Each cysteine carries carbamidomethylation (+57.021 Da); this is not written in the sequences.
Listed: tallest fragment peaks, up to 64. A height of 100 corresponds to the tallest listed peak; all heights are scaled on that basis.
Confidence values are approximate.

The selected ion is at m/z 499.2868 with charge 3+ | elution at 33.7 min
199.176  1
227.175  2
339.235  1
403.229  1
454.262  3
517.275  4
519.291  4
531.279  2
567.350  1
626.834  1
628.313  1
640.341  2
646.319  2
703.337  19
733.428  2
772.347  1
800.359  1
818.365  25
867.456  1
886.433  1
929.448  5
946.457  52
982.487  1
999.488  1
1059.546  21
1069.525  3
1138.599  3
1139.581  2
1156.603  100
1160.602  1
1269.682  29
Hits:
1. LIIPIKDGENIDR - near certain, 99%
Molecular formula: C66H114N18O21 | Error: -1.4 ppm | Cleavages seen: 9 of 12 | From protein: Small ribosomal subunit protein bS21 (rpsU, A5FIL0) | Position in protein: 2-14
Peak identities: y10 at 1156.603, y8 at 946.457, y11 at 1269.682, y7 at 818.365, y9 at 1059.546, y6 at 703.337, y8-NH3 at 929.448, y4 at 517.275, y10-H2O at 1138.599, b2 at 227.175, y10-NH3 at 1139.581, y5 at 646.319, y11-NH3++ at 626.834, y3 at 403.229, y5-H2O at 628.313, y7-H2O at 800.359

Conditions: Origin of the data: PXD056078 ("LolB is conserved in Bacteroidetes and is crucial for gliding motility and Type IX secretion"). Species sampled: Flavobacterium johnsoniae. The peptides result from digestion with trypsin. Spectra from timsTOF Pro.